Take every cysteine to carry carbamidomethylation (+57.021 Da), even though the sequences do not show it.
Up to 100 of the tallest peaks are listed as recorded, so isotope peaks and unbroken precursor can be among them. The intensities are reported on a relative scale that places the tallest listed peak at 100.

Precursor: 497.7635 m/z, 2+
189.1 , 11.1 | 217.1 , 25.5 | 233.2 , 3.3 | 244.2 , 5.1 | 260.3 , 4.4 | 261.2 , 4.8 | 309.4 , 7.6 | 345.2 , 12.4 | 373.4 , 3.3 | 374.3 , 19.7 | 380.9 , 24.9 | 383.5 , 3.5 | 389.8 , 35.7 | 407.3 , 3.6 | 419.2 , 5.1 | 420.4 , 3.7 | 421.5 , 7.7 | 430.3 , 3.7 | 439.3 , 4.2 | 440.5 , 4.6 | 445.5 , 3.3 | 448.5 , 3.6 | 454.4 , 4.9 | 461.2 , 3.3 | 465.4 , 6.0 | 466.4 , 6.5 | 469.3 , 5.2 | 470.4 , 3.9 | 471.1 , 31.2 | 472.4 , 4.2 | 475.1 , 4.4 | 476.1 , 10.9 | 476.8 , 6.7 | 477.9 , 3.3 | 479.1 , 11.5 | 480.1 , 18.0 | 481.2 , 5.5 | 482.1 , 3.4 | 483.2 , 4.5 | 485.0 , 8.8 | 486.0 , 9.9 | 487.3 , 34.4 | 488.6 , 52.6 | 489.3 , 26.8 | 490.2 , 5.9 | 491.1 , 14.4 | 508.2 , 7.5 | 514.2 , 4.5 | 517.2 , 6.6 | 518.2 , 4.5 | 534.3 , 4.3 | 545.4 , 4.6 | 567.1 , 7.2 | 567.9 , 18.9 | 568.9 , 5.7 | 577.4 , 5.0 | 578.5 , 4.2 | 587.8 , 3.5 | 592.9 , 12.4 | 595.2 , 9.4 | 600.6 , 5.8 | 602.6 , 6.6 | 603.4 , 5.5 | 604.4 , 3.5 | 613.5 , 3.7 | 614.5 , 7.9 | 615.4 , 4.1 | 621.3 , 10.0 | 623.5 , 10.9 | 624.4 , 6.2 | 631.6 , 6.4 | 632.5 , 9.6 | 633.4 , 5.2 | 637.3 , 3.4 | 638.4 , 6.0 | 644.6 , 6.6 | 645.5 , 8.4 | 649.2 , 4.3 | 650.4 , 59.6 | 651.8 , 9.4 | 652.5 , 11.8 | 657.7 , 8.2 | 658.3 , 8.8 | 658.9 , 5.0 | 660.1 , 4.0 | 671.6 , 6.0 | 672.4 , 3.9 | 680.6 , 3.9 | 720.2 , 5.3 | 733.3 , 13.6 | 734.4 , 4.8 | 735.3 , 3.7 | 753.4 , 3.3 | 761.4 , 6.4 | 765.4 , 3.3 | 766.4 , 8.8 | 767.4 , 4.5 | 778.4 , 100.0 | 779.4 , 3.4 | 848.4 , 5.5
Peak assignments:
| m/z | ion |
|---|---|
| 778.4 | y6 |
| 650.4 | y5 |
| 488.6 | precursor-18^2 |
| 389.8 | y6^2 |
| 487.3 | y4 |
| 217.1 | b2 |
| 374.3 | y3 |
| 491.1 | b4-17 |
| 345.2 | b3 |
| 189.1 | a2 |
| 621.3 | b5 |
| 508.2 | b4 |
| 761.4 | y6-17 |
| 848.4 | b7 |
| 779.4 | y6 isotope |
Best hit: SEQYINLK
How sure: confident, 99%
Molecular formula: C44H71N11O15
Theoretical neutral mass: 993.5131 Da
Precursor error: -0.7 ppm
Intensity explained: 41%
Residues the ladder does not order: S1-E2, N6-L7

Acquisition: Source species: Magallana gigas. Sample details: material: gill mitochondria; extract: phosphoprotein-enriched mitochondrial proteins. Proteins were subjected to digestion with trypsin. Precursors were fragmented using CID. MS2 resolution: low (0.5 m/z tolerance).